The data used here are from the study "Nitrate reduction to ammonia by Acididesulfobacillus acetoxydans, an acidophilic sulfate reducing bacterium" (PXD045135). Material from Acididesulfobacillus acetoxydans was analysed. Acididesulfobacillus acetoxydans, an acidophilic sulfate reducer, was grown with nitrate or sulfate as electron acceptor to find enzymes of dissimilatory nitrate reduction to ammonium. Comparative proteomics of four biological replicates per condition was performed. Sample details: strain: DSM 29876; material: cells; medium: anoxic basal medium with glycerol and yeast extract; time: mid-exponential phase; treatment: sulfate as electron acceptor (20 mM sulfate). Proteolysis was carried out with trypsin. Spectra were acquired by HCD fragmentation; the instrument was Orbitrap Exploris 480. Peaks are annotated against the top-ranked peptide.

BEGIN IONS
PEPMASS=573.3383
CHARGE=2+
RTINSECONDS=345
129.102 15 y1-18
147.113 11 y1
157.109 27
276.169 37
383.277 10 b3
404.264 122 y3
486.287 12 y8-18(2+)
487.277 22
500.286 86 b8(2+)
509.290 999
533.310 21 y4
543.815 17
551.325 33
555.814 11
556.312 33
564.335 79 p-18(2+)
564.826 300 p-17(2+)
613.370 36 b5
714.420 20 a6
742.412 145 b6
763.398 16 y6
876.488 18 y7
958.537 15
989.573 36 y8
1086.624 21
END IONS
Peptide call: RIITEETRK - 0.99
Monoisotopic mass: 1144.6564 Da
Error: +4.9 ppm
Explained intensity: 43%
Bonds covered: 6 of 8
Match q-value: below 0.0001
Protein: Ketol-acid reductoisomerase (NADP(+)) (ilvC, A0A8S0XBV1)
Organism: Acididesulfobacillus acetoxydans
Order taken from the database: T4-E5, T7-R8